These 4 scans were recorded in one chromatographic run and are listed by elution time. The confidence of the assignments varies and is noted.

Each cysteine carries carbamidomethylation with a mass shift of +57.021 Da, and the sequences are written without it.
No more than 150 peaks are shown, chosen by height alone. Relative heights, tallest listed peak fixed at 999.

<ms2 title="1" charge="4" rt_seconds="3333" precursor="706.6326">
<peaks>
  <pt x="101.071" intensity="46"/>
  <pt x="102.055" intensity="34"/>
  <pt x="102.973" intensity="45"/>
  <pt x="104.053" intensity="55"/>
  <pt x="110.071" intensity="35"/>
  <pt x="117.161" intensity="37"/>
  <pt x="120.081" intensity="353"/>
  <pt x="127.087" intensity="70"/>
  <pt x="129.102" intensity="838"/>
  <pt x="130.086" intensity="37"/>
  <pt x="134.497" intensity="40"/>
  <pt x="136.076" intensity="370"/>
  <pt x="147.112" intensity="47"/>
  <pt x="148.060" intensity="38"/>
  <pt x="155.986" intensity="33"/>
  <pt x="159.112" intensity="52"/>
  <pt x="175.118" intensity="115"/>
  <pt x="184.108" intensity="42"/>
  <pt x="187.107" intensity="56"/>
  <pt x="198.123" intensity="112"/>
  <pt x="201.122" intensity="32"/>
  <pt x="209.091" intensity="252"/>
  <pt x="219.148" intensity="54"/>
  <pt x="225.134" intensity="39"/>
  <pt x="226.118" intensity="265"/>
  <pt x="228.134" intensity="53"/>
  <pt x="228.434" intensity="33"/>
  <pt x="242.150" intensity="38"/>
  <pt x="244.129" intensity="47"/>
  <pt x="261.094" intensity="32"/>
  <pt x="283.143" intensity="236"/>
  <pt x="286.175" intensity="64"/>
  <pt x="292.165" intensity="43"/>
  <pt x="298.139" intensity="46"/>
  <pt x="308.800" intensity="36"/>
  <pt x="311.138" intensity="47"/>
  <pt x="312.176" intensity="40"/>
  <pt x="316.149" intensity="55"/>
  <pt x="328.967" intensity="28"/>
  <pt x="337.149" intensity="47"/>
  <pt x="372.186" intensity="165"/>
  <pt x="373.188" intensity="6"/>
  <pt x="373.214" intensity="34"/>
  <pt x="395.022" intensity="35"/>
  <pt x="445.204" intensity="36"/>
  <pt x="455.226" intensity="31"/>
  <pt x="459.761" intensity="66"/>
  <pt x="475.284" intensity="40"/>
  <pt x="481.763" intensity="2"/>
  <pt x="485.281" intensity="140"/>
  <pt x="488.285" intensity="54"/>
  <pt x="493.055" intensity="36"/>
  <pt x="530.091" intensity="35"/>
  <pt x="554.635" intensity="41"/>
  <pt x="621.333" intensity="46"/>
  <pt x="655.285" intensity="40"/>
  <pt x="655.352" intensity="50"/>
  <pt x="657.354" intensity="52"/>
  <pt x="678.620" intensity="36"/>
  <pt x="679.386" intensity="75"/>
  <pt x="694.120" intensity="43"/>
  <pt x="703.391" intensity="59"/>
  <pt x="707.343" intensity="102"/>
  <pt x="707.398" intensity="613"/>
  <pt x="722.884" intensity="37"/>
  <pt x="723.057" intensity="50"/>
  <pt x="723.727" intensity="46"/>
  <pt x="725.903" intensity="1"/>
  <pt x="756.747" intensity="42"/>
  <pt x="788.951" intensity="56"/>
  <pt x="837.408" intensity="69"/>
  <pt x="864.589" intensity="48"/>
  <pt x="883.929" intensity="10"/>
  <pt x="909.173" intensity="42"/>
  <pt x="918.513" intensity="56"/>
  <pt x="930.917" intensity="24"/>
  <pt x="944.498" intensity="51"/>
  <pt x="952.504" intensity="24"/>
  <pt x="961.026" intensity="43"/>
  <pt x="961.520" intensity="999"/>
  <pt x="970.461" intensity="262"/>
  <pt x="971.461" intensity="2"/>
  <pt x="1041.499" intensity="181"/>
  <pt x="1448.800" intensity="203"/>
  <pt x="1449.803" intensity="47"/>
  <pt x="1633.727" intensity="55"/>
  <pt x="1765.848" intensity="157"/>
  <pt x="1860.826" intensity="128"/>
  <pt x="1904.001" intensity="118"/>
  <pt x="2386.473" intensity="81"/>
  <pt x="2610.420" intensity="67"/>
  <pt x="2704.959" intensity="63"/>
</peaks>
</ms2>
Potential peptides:
- NKESVVFVQTDKPVYKPGQSVK(carb)FR (very low)
Matched peaks:
- y1 +R, 175.12
- y4^3 +VK(carb)F, 198.12
- y5 +S, 679.39
- y8 +PGQ, 961.52
- y12, 1448.80
- y13^2 +K, 788.95
- y18^3, 723.06
- b3 +NKE, 372.19
- b6 +SVV, 657.35
- y8-NH3, 944.50
- y16-NH3, 1904.00
- y16-NH3^2, 952.50
- b2-H2O, 225.13
- b2-NH3, 226.12
- internal SVV, 286.18
- internal ESV-H2O, 298.14
- internal ESV, 316.15
- internal KPVY, 488.29
- immonium Q, 101.07
- immonium E, 102.06
- immonium F, 120.08
- immonium Y, 136.08
- b3+i, 373.19
- y12+i, 1449.80

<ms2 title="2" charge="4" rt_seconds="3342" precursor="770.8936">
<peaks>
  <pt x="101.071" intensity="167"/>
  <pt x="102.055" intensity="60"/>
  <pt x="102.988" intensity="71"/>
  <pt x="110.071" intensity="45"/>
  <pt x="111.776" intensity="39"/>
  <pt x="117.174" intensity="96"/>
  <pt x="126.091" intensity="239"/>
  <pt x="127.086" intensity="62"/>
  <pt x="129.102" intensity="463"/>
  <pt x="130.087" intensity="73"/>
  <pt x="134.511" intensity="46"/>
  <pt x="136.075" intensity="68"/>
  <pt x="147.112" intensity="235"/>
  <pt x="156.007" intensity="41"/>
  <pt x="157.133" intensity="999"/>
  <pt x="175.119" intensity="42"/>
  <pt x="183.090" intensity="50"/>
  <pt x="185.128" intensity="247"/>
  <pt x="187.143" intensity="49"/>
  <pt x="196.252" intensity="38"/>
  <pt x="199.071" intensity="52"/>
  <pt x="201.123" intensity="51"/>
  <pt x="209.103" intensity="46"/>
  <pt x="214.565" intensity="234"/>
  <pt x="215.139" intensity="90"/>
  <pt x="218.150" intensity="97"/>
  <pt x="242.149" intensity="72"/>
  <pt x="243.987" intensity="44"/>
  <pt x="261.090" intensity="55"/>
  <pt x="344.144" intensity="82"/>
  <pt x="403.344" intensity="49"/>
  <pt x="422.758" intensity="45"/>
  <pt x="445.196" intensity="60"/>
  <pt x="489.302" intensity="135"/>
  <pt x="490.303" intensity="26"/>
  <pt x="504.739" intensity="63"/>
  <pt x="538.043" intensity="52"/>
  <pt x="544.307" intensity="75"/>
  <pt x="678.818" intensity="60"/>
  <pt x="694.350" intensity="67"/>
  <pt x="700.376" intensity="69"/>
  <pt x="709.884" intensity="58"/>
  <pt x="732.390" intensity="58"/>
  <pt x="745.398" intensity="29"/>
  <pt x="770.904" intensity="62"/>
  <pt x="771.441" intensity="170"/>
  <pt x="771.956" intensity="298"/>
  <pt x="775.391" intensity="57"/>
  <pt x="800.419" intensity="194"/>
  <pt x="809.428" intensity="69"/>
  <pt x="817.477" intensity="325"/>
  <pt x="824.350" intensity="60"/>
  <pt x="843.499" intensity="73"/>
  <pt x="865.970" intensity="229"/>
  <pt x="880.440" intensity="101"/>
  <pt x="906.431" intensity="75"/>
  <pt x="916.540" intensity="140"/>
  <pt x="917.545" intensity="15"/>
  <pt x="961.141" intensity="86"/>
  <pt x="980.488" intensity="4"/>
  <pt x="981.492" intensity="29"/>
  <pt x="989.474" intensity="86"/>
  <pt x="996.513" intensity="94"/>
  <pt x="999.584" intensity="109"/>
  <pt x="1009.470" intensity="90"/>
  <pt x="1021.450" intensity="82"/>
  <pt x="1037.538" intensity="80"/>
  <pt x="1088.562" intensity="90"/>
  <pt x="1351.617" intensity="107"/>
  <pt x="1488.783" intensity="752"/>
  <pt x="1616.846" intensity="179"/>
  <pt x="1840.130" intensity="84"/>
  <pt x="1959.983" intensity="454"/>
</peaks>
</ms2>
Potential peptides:
- ALQEAHQQTLDDLQAEEDKVNTLTK(ac)AK at M+1 (fairly high)
Share of listed intensity explained: 60% | Cleavages seen: 9 of 26 | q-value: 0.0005 | Order taken from the database: A1-L2, Q3-L10, D11-L13, A15-K19, N21-L23, T24-K25
Matched peaks:
- y1 +K, 147.11
- y2 +A, 218.15
- y4 +TK(ac), 489.30
- y7 +NTL, 817.48
- y8 +V, 916.54
- y13, 1488.78
- y14 +Q, 1616.85
- y17 +DDL, 1959.98
- y17^2, 980.49
- b2 +AL, 185.13
- y1-H2O, 129.10
- y1-NH3, 130.09
- y2-NH3, 201.12
- y12-H2O^2, 700.38
- y14-NH3^2, 800.42
- b9-H2O, 989.47
- a2, 157.13
- internal TL-CO, 187.14
- internal AH, 209.10
- internal TL, 215.14
- internal LQ, 242.15
- internal LDD, 344.14
- immonium Q, 101.07
- immonium E, 102.06
- immonium H, 110.07
- immonium K(ac)-NH3, 126.09
- y4+i, 490.30
- y8+i, 917.55

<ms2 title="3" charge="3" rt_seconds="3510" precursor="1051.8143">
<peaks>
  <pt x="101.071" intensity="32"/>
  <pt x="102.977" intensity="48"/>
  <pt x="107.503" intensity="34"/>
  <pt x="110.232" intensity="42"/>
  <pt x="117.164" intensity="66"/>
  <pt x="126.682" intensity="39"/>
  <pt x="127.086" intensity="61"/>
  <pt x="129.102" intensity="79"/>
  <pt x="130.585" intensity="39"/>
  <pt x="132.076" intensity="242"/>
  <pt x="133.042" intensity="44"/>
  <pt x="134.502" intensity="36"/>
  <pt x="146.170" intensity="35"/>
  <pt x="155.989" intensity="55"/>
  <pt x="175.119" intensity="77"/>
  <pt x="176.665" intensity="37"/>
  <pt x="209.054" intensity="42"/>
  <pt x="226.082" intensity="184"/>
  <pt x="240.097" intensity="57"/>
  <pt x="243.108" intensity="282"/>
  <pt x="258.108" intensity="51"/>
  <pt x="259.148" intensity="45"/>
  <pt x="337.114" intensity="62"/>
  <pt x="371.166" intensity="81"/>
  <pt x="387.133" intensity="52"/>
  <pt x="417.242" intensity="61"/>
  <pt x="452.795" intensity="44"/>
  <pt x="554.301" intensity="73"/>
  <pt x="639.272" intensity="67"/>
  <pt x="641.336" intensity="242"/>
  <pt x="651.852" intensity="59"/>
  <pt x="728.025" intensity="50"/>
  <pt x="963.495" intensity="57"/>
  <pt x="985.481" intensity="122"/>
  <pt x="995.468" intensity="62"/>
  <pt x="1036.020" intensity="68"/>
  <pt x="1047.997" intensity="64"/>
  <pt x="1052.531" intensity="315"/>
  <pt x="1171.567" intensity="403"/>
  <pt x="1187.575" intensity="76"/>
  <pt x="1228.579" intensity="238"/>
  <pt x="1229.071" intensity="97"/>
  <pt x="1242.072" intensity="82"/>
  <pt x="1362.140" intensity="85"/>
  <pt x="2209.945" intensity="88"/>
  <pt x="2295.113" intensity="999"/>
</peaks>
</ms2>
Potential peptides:
- NQQEGVCPEGSIDN(deam)SPVK(ac)WCALSHLER (medium)
- NQQEGVCPEGSIDNSPVK(ac)WCALSHLER at M+1 (very low)
The extra dalton could be deamidation or an isotope peak.
Organism: Mus musculus
Matched peaks (top candidate):
- y1 +R, 175.12
- y3 +LE, 417.24
- y4 +H, 554.30
- y5 +S, 641.34
- y8 +CAL, 985.48
- y9 +W, 1171.57
- b2 +NQ, 243.11
- b3 +Q, 371.17
- y18-NH3^2, 1048.00
- b2-NH3, 226.08
- b6-NH3, 639.27
- internal CPE, 387.13
- immonium Q, 101.07
- immonium C(cam), 133.04

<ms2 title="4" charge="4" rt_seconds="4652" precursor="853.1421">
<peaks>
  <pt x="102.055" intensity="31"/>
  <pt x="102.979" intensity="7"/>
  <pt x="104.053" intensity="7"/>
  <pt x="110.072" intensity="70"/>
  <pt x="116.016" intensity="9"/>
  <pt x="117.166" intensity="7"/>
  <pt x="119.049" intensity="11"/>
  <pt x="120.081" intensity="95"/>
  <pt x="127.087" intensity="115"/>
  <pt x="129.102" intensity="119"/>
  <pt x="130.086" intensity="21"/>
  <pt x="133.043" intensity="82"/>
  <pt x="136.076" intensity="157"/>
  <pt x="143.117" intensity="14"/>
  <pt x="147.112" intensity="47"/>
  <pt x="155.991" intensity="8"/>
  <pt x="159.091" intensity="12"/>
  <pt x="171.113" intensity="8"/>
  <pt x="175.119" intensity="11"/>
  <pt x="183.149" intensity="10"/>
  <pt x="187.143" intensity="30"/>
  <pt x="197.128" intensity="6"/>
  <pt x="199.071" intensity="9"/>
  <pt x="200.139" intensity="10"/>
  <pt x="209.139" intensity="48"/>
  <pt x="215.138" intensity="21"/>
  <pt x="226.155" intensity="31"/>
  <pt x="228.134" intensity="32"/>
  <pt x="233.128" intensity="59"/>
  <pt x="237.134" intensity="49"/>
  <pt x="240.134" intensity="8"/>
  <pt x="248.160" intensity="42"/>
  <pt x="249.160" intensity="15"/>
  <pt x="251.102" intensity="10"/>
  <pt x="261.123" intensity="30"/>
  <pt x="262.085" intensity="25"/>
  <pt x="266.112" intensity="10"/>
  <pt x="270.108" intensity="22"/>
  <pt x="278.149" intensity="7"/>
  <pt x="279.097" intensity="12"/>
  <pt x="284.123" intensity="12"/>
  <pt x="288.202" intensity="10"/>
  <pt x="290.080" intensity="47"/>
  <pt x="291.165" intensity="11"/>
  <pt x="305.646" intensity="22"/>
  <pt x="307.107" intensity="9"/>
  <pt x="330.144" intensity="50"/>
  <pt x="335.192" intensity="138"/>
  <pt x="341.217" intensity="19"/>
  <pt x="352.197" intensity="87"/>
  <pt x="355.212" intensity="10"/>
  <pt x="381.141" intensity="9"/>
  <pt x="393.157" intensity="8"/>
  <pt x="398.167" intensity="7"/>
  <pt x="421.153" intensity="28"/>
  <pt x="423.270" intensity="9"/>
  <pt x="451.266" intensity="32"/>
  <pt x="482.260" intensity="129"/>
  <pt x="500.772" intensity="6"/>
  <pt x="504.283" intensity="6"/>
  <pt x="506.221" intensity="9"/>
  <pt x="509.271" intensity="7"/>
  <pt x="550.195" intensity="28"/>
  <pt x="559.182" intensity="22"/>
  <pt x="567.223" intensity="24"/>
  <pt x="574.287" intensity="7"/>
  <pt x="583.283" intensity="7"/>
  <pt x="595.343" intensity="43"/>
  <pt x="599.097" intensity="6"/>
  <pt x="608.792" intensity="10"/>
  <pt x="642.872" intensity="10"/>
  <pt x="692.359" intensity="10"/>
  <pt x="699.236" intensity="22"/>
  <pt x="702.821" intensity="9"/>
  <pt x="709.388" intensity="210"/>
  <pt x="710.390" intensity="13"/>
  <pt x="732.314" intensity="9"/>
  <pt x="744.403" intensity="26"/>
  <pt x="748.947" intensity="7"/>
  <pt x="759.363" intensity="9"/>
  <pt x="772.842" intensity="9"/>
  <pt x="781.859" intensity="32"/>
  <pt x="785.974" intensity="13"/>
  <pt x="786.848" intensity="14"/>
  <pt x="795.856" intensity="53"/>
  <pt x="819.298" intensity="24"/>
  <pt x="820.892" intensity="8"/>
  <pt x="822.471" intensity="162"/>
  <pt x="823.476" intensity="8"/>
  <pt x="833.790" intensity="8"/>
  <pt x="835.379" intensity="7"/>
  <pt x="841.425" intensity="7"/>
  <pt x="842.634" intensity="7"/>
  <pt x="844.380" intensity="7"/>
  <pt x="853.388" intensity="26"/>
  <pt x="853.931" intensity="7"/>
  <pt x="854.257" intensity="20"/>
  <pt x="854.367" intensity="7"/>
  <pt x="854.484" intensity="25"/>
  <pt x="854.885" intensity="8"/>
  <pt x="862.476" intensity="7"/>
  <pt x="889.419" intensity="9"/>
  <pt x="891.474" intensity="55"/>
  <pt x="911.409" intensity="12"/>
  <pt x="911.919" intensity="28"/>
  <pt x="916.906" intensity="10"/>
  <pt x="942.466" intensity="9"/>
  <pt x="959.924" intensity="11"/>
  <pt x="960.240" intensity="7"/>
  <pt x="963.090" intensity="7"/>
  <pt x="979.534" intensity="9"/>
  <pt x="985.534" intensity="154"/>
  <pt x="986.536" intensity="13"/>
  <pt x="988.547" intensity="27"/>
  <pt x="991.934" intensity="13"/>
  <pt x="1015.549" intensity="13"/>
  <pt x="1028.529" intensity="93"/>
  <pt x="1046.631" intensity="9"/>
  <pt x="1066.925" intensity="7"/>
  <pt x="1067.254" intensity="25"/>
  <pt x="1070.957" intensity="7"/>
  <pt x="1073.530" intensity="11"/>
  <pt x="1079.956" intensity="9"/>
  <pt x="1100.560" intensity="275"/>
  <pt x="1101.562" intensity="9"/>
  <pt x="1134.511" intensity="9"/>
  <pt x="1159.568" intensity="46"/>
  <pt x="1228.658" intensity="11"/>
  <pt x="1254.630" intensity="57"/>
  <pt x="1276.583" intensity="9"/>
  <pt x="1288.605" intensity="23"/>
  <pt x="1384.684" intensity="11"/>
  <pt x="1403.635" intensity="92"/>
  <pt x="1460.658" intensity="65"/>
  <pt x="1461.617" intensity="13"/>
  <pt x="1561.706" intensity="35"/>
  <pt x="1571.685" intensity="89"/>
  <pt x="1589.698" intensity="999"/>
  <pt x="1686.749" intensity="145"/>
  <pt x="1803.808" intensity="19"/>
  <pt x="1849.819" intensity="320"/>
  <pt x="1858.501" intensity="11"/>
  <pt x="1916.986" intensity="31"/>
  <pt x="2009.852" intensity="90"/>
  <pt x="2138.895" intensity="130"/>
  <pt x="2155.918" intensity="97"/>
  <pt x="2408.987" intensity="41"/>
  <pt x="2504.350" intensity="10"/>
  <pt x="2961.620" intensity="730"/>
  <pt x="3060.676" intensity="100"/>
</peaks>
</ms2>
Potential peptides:
- KPFGNSLFHMEDGEPYCEK(ac)DYINLFSTK at M+1 (high)
Share of listed intensity explained: 64% | Cleavages seen: 22 of 27 | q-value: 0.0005 | Organism: Mus musculus | Order taken from the database: K1-P2, F3-L7
Matched peaks:
- y1 +K, 147.11
- y2 +T, 248.16
- y3 +S, 335.19
- y4 +F, 482.26
- y5 +L, 595.34
- y6 +N, 709.39
- y7 +I, 822.47
- y8 +Y, 985.53
- y9 +D, 1100.56
- b2 +KP, 226.16
- b7, 744.40
- b8 +F, 891.47
- b9 +H, 1028.53
- b10 +M, 1159.57
- b11 +E, 1288.61
- b12 +D, 1403.64
- b13 +G, 1460.66
- b14 +E, 1589.70
- b15 +P, 1686.75
- b16 +Y, 1849.82
- b17 +C, 2009.85
- b18 +E, 2138.90
- y1-H2O, 129.10
- y1-NH3, 130.09
- y6-NH3, 692.36
- b3-H2O, 355.21
- b14-H2O, 1571.69
- b14-NH3^2, 786.85
- b16-NH3^2, 916.91
- a14, 1561.71
- internal IN-CO, 200.14
- internal IN, 228.13
- internal PY-CO, 233.13
- internal DY-CO, 251.10
- internal PY, 261.12
- internal CE-CO, 262.09
- internal GEP-H2O, 266.11
- internal DY, 279.10
- internal GEP, 284.12
- internal CE, 290.08
- internal INL, 341.22
- internal PYC, 421.15
- internal YINL, 504.28
- internal DYIN, 506.22
- internal EPYC, 550.20
- immonium E, 102.06
- immonium M, 104.05
- immonium H, 110.07
- immonium F, 120.08
- immonium C(cam), 133.04
- immonium Y, 136.08
- immonium K(ac), 143.12
- y6+i, 710.39
- y7+i, 823.48
- y8+i, 986.54
- y9+i, 1101.56

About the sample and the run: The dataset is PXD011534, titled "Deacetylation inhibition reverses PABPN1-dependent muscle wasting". The sample is from Mus musculus. Muscle protein reduced (DTT), alkylated (IAA), trypsin-digested; acetyl-lysine peptides enriched with PTMScan immunoaffinity beads, C18 cleanup; one-hour gradient on Q Exactive HF, technical duplicates. Recorded for this sample: genotype: PABPN1 knockdown (shRNA); extract: acetyl-lysine peptide enrichment. Cleaved with trypsin.